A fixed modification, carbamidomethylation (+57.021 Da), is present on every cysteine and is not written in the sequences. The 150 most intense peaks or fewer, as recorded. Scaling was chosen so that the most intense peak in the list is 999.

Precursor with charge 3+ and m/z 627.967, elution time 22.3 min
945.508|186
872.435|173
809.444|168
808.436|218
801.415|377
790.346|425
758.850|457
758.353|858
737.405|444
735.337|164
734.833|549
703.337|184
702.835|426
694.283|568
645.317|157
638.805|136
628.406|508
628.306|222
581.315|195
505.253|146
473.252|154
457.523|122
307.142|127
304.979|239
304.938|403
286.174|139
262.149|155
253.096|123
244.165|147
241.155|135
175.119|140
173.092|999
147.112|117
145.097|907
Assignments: 175.119 [y1], 262.149 [y2], 645.317 [y5], 801.415 [y7], 872.435 [y8], 505.253 [y9(2+)], 734.833 [y14(2+)], 173.092 [b2], 286.174 [b3], 758.353 [b8], 581.315 [y5-64], 737.405 [y7-64], 808.436 [y8-64], 945.508 [y9-64], 473.252 [y9-64(2+)], 702.835 [y14-64(2+)], 790.346 [y15-17(2+)], 145.097 [a2], 253.096 [int(DH)], 703.337 [y14-64(2+) isotope], 735.337 [y14(2+) isotope], 809.444 [y8-64 isotope]
Peptide call: TAIQGASEDHAGVHM(ox)VSR
Match probability: 99%
Mods: oxidation on M15
Molecular formula: C76H124N26O28S
Bond coverage: 10 of 17
Neutral mass: 1880.879 Da
Residues whose order the peaks leave open: T1-A2, G5-E8, G12-V13, H14-V16

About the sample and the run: Organism: Dreissena polymorpha. The proteins were cleaved with trypsin. Analysis was carried out on Q Exactive HF.